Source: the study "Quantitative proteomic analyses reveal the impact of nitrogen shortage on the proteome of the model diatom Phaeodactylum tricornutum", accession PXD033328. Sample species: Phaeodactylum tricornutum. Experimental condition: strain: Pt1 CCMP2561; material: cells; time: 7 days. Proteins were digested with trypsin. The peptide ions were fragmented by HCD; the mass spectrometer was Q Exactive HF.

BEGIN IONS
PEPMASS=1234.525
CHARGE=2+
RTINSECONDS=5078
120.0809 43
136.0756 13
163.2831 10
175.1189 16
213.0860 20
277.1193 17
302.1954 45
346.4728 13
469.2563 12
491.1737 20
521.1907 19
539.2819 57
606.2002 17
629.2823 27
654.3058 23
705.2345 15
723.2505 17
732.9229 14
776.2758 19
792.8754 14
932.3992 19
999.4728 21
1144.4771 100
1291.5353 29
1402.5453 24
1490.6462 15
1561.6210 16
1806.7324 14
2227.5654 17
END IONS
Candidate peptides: {"SDFEEDALAAQFPDYDDYQTK": "probable, 90%"}
PTMs: none
Matched intensity: 64%
Protein match: Protein-S-isoprenylcysteine O-methyltransferase (PTTT1_LOCUS21258, A0A8J9X3M7)
Fragment annotation:
| m/z | ion |
|---|---|
| 120.08 | immonium F |
| 136.08 | immonium Y |
| 213.09 | PD internal |
| 277.12 | FE internal |
| 491.17 | PDYD internal |
| 521.19 | DFEE internal |
| 539.28 | y4 |
| 606.20 | PDYDD internal |
| 654.31 | y5 |
| 705.23 | b6-H2O |
| 723.25 | b6 |
| 776.28 | b7-H2O |
| 932.40 | y7 |
| 1144.48 | y9 |
| 1291.54 | y10 |
| 1490.65 | y12 |